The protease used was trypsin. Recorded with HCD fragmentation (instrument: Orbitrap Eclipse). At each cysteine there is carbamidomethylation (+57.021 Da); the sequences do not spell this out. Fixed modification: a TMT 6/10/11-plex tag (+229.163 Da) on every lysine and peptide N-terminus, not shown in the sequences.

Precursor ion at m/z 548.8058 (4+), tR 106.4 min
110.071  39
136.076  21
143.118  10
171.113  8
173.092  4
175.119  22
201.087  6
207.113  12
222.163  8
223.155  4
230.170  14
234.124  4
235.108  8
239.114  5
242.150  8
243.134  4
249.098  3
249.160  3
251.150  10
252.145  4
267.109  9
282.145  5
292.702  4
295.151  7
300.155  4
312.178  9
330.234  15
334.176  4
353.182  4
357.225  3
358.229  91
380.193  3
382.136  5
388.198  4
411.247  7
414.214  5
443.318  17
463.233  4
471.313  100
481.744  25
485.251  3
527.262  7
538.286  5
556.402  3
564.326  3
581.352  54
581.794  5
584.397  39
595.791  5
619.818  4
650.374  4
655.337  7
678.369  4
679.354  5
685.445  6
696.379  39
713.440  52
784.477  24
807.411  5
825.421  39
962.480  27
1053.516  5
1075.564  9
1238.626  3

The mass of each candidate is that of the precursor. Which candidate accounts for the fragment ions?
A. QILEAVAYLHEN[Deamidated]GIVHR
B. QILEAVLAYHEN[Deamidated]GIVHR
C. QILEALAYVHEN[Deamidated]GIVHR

Candidate A, QILEAVAYLHEN[Deamidated]GIVHR. How many b and y ions does each candidate match? 18 for A, 14 for B and 13 for C.

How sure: 99%
Labelled peaks: imm H at 110.07, imm Y at 136.08, internal AV-CO at 143.12, internal AV at 171.11, internal EA-CO at 173.09, y1+ at 175.12, internal EA at 201.09, internal AY-CO at 207.11, internal LH-CO at 223.16, tag ion at 230.17, internal AY at 235.11, internal HE-CO at 239.11, internal AVA at 242.15, internal LE at 243.13, internal HE-H2O at 249.10, internal LH at 251.15, internal HE at 267.11, internal EAV-H2O at 282.15, y2-NH3+ at 295.15, internal EAV at 300.16, y2+ at 312.18, a1+ at 330.23, internal VAY at 334.18, b1+ at 358.23, internal LHE at 380.19, internal HEN[Deamidated] at 382.14, y3+ at 411.25, internal YLH at 414.21, a2+ at 443.32, b2+ at 471.31, y8++ at 481.74, internal AYLH at 485.25, y9++ at 538.29, a3+ at 556.40, y5-NH3+ at 564.33, y5+ at 581.35, b3+ at 584.40, y10++ at 619.82, y11++ at 655.34, y6-NH3+ at 679.35, a4+ at 685.45, y6+ at 696.38, b4+ at 713.44, b5+ at 784.48, y7-H2O+ at 807.41, y7+ at 825.42, y8+ at 962.48, y9+ at 1075.56, y10+ at 1238.63